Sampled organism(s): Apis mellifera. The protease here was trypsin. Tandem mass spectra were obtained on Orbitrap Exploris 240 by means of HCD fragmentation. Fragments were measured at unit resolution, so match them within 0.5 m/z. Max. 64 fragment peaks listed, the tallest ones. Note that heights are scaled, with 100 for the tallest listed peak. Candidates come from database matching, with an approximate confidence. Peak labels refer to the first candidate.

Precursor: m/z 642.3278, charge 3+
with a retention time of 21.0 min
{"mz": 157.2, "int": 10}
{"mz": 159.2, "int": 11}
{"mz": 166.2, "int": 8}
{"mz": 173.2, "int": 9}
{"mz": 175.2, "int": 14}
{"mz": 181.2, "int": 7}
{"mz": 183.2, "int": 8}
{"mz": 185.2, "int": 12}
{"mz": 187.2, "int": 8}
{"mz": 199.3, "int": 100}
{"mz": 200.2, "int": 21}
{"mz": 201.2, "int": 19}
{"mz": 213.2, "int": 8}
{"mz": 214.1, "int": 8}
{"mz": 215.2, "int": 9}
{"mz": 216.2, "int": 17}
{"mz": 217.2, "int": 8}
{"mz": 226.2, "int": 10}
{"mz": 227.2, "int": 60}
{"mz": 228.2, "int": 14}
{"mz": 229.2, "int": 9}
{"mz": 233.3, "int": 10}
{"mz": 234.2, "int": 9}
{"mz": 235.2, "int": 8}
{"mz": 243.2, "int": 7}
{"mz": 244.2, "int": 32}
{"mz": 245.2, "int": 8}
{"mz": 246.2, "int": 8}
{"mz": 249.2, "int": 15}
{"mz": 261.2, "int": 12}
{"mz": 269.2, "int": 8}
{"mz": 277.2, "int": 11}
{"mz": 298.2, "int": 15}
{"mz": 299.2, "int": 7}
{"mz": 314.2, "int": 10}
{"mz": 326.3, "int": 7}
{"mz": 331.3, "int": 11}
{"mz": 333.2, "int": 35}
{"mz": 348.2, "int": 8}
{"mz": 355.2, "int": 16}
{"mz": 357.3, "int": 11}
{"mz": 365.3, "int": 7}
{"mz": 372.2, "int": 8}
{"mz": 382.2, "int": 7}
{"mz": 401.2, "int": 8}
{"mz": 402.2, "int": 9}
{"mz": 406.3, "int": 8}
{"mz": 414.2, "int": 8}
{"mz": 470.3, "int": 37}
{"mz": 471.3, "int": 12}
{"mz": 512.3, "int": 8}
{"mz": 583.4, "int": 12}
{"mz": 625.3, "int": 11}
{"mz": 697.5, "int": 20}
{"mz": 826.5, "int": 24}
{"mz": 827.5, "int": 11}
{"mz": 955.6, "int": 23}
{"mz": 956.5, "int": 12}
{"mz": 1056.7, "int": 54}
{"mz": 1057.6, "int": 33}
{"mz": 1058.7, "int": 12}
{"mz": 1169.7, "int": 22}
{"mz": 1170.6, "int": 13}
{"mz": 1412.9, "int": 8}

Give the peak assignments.
* 175.2 = y1
* 246.2 = y2
* 333.2 = y3
* 470.3 = y4
* 583.4 = y5
* 697.5 = y6
* 826.5 = y7
* 955.6 = y8
* 1056.7 = y9
* 1169.7 = y10
* 1412.9 = y12
* 227.2 = b2
* 298.2 = b3
* 157.2 = y1-H2O
* 199.3 = a2
* 357.3 = a4
* 471.3 = y4 isotope
* 827.5 = y7 isotope
* 956.5 = y8 isotope
* 1057.6 = y9 isotope
* 1170.6 = y10 isotope

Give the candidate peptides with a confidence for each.
1. LLASQDQLTEENIHSAR - 99%

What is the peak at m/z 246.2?
The peak at m/z 246.2 belongs to y2, i.e. the last 2 residues (AR), charge 1+.

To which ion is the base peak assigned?
The peak at m/z 199.3 is a2: the first 2 residues (LL), charge 1+, minus CO.

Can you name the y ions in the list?
y1, y2, y3, y4, y5, y6, y7, y8, y9, y10 and y12.

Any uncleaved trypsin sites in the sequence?
Missed sites: 0.